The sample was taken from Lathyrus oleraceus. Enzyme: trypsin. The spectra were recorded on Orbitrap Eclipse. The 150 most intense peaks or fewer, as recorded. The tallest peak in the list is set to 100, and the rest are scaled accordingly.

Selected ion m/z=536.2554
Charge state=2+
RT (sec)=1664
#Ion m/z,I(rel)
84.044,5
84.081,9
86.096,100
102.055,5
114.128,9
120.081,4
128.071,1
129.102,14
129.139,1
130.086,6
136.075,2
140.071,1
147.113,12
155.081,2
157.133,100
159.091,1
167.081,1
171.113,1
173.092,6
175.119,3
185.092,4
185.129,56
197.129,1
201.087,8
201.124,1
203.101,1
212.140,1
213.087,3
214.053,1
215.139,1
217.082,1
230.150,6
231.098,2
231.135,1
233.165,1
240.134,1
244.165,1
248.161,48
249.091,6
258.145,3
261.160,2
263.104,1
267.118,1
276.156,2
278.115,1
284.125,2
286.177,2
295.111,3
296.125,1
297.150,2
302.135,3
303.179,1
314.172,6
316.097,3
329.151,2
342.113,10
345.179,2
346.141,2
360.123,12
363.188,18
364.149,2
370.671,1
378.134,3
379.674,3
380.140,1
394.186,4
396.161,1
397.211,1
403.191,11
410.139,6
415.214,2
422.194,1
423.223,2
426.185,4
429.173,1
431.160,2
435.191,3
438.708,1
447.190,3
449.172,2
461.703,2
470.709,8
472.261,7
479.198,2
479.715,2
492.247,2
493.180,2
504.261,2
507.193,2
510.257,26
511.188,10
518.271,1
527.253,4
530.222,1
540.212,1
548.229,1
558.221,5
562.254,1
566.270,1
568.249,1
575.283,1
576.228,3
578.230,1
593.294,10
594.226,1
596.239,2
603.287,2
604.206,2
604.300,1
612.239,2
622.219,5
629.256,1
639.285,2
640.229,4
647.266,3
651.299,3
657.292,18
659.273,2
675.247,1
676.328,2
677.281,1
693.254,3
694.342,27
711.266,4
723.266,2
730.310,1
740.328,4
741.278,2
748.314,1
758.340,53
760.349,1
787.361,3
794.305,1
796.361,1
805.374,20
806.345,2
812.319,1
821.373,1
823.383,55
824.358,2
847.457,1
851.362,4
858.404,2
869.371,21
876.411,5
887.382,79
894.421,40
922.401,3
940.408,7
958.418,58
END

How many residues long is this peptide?
Residue count: 9.

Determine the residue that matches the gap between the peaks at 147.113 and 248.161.
Between the peaks lies a gap of 101.048, matching threonine (T), for which the residue mass is 101.048.

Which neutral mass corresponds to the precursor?
That works out to 1070.496 Da: (m/z − 1.00728) × 2.

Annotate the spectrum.
147.113 → y1
248.161 → y2
363.188 → y3
510.257 → y4
657.292 → y5
329.151 → y5^2
758.340 → y6
379.674 → y6^2
887.382 → y7
958.418 → y8
479.715 → y8^2
185.129 → b2
314.172 → b3
562.254 → b5
824.358 → b7
129.102 → y1-18
130.086 → y1-17
230.150 → y2-18
231.135 → y2-17
345.179 → y3-18
492.247 → y4-18
593.294 → y5-64
639.285 → y5-18
297.150 → y5-64^2
694.342 → y6-64
740.328 → y6-18
370.671 → y6-18^2
823.383 → y7-64
869.371 → y7-18
435.191 → y7-18^2
894.421 → y8-64
940.408 → y8-18
470.709 → y8-18^2
397.211 → b4-18
760.349 → b7-64
806.345 → b7-18
157.133 → a2
286.177 → a3
796.361 → a7
527.253 → parent-18^2
173.092 → internal AE-28
201.087 → internal AE
203.101 → internal ET-28
213.087 → internal ET-18
217.082 → internal DT
231.098 → internal ET
249.091 → internal TM[Oxidation]
263.104 → internal FD
267.118 → internal M[Oxidation]F-28
284.125 → internal AET-18
295.111 → internal M[Oxidation]F
302.135 → internal AET
346.141 → internal FDT-18
360.123 → internal ETM[Oxidation]-18
364.149 → internal FDT
378.134 → internal ETM[Oxidation]
396.161 → internal TM[Oxidation]F
410.139 → internal M[Oxidation]FD
449.172 → internal AETM[Oxidation]
511.188 → internal TM[Oxidation]FD
84.044 → imm. E-18
84.081 → imm. K-17
86.096 → imm. L/I
102.055 → imm. E
120.081 → imm. F

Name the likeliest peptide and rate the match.
LAETM[Oxidation]FDTK
Est. probability: 0.99
Other contenders: -

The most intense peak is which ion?
It is a2 at m/z 157.133: the first 2 residues (LA), charge 1+, minus CO.

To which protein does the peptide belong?
Protein kinase domain-containing protein (KIW84_041996, A0A9D4XA35, Pisum sativum), residues 384 to 392.

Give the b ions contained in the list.
b2, b3, b5 and b7.

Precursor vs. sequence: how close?
Using the theoretical m/z of 536.2550, one obtains an error of +0.8 ppm.